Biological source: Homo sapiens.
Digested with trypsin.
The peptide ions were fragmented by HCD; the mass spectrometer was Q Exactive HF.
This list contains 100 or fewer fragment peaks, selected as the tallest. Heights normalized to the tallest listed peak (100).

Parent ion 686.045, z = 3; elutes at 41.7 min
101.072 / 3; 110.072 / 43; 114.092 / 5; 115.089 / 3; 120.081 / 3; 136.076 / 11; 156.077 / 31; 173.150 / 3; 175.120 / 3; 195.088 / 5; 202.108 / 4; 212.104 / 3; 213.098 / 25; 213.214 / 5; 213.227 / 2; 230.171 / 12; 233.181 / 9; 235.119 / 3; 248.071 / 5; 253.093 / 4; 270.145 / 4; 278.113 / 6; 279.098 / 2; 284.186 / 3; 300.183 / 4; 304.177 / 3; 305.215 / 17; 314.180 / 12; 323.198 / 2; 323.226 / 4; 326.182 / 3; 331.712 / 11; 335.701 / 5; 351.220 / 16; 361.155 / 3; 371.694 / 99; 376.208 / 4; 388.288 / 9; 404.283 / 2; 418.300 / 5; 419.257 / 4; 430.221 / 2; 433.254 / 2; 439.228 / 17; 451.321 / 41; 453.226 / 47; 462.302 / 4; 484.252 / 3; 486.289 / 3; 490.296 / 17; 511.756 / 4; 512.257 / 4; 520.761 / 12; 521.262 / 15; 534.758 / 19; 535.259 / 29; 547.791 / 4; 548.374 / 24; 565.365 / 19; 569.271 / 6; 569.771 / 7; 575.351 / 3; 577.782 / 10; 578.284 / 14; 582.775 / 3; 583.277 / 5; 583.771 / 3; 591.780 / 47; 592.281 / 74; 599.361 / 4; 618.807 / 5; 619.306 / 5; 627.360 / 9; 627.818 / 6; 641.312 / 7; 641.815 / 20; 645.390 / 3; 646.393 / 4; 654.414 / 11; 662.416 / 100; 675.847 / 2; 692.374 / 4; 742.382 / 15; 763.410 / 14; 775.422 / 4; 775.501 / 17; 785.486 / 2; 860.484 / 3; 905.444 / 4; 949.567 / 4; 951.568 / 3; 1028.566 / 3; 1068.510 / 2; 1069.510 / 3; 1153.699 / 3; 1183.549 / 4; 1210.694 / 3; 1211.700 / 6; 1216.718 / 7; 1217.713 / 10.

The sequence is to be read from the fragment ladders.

Given a precursor m/z of 686.045 and a charge of 3+, the neutral mass equals 2055.113 Da.

Beginning at water plus a proton (19.018), read the y ions from the C-terminus:
y1 451.321: +432.303 = K(+304.21)
y2 565.365: +114.044 = N
y3 662.416: +97.051 = P
y4 775.501: +113.085 = L/I
Intact peptide (MH+) less the final y ion: 1280.62 = a gap, not read here

b series, N-terminal residue first, counted from a proton (1.007):
b 419.257: +418.250 = a gap consistent with N, or G + G, after taking off the terminal +304.21
b 490.296: +71.039 = A
b 627.360: +137.064 = H
b 742.382: +115.022 = D
b 905.444: +163.062 = Y
b 1068.510: +163.066 = Y

Given the precursor mass, the b ion at 1068.510 and the y ion at 775.501 break bonds that are 213.12 apart: maybe G + R, or N + V; order not shown

Sequence with mass gaps: {418.250}AHDYY{213.12}LPNK(tmtpro). L = Leu or Ile.

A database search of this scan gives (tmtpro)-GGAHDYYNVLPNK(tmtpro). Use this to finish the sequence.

- (tmtpro)-GG: calculated 418.250, observed 418.250
- NV: calculated 213.111, observed 213.12
Whole peptide: calculated 2055.103 Da, measured 2055.113.

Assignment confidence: 0.99
Annotated peaks: 451.321 is y1 | 565.365 is y2 | 662.416 is y3 | 331.712 is y3^2 | 775.501 is y4 | 419.257 is b2 | 490.296 is b3 | 627.360 is b4 | 314.180 is b4^2 | 742.382 is b5 | 371.694 is b5^2 | 905.444 is b6 | 453.226 is b6^2 | 1068.510 is b7 | 534.758 is b7^2 | 591.780 is b8^2 | 641.312 is b9^2 | 645.390 is y3-NH3 | 323.198 is y3-NH3^2 | 582.775 is b8-H2O^2 | 462.302 is a3 | 599.361 is a4 | 1028.566 is precursor^2 | 212.104 is internal PN | 253.093 is internal HD | 278.113 is internal YN | 279.098 is internal DY | 110.072 is H immonium | 136.076 is Y immonium | 305.215 is intact tag | 1069.510 is b7+i